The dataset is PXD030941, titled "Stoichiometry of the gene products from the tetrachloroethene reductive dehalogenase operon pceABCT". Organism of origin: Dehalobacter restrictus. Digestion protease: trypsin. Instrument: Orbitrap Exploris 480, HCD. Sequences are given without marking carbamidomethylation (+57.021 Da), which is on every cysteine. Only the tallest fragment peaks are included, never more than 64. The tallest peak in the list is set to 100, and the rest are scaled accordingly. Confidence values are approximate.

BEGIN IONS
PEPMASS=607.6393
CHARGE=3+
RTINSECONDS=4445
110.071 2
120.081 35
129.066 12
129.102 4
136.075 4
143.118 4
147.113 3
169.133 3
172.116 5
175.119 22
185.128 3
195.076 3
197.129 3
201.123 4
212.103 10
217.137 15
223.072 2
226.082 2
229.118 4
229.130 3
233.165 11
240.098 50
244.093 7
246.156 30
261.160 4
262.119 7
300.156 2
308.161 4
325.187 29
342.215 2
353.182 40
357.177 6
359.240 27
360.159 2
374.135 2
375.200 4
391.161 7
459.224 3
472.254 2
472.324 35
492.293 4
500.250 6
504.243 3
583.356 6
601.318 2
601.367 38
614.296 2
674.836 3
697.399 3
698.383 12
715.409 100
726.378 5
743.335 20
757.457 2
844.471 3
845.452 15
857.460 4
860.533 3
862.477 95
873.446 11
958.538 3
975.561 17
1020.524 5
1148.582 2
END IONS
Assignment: MIDLAEQYLHDLGFR - 0.90
Explained intensity: 13%; Measured neutral mass: 1819.896 Da
Peak annotations:
120.081 → immonium F
175.119 → y1
217.137 → a2
1020.524 → y8
492.293 → y4
857.460 → y7
136.075 → immonium Y
674.836 → y11^2
1148.582 → y9
360.159 → b3
110.071 → immonium H